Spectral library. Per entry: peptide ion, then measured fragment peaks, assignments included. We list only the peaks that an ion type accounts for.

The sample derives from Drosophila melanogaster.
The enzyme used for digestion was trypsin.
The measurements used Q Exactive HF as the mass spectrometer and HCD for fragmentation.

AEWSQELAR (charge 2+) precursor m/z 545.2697
84.0451|14 [immonium E-H2O];
86.0969|26 [immonium L/I];
101.0711|15 [immonium Q];
102.0554|15 [immonium E];
159.0918|80 [immonium W];
173.0920|37 [a2];
175.1195|18 [y1];
201.0871|28 [b2];
246.1564|13 [y2];
359.2390|17 [y3];
436.7201|14 [y7-NH3++];
488.2827|24 [y4];
616.3467|40 [y5];
703.3753|100 [y6];
889.4539|71 [y7]
Conf.: 0.99

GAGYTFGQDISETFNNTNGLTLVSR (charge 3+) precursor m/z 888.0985
185.1654|7 [internal LV-CO];
186.0882|8 [b3];
199.0718|5 [internal SE-H2O];
201.1237|5 [internal IS];
213.1597|6 [internal LV];
217.0817|5 [internal SE];
221.1281|13 [internal TF-CO];
229.0921|4 [internal NN];
249.1222|9 [internal TF];
262.1206|9 [internal FN];
262.1508|48 [y2];
300.1185|9 [internal SET-H2O];
301.1162|11 [internal GQD];
304.1307|7 [internal GYT-H2O];
318.1323|6 [internal SET];
321.1569|25 [a4];
322.1428|7 [internal GYT];
330.1430|5 [internal NNT];
349.1529|9 [b4];
361.2195|30 [y3];
422.2046|13 [a5];
432.1892|10 [b5-H2O];
448.1830|10 [internal FGQD];
450.1982|12 [b5];
474.3075|25 [y4];
477.2133|6 [internal TFNN];
569.2718|9 [a6];
575.3524|69 [y5];
579.2595|24 [b6-H2O];
597.2646|9 [b6];
654.2825|5 [b7];
688.4364|20 [y6];
745.4587|66 [y7];
764.3440|9 [b8-H2O];
782.3471|9 [b8];
842.4827|9 [y8-NH3];
859.5026|100 [y8];
882.4185|6 [parent-NH3+++];
897.3735|11 [b9];
942.5441|4 [y9-H2O];
960.5495|53 [y9];
992.4470|18 [b10-H2O];
1010.4588|17 [b10];
1056.5792|7 [y10-H2O];
1074.5930|39 [y10];
1079.4834|7 [b11-H2O];
1080.4734|6 [b11-NH3];
1170.6201|10 [y11-H2O];
1171.6119|28 [y11-NH3];
1188.6392|52 [y11];
1208.5232|6 [b12-H2O];
1226.5341|10 [b12];
1309.5676|15 [b13-H2O];
1317.6854|5 [y12-H2O];
1318.6754|15 [y12-NH3];
1327.5846|8 [b13];
1335.6907|13 [y12];
1418.7274|7 [y13-H2O];
1419.7214|7 [y13-NH3];
1436.7455|9 [y13];
1548.7681|5 [y14-NH3];
1565.8071|5 [y14];
1634.7983|5 [y15-H2O];
1652.8188|8 [y15]
Conf.: 0.99